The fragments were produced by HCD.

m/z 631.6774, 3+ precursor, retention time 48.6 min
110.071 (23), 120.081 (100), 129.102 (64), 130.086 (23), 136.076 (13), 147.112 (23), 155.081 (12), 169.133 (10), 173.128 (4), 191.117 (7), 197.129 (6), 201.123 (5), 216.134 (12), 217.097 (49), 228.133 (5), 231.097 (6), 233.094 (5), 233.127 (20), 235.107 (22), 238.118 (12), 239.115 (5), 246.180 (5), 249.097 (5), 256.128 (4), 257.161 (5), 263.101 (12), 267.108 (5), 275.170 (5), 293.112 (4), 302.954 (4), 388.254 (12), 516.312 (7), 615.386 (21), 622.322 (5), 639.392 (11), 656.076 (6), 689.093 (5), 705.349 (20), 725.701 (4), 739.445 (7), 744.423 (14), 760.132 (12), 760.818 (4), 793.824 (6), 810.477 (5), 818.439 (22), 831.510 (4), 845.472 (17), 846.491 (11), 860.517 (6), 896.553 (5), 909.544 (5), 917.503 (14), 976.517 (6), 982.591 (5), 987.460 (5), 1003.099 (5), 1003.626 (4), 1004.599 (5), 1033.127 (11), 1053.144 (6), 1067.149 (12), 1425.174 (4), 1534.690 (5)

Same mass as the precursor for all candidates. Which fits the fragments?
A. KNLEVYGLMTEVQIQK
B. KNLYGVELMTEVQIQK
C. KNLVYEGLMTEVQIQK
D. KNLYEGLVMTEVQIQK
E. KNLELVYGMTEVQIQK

Answer: D
How many b and y ions does each candidate match? 9 for A, 9 for B, 9 for C, 11 for D and 9 for E.

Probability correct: 0.99
Peak labels: y1-H2O = 129.10, y1-NH3 = 130.09, imm. Y = 136.08, y1 = 147.11, y2-H2O = 257.16, y2 = 275.17, y3 = 388.25, y4 = 516.31, y5 = 615.39, b6 = 705.35, y6 = 744.42, b7 = 818.44, y7 = 845.47, b8 = 917.50, y8 = 976.52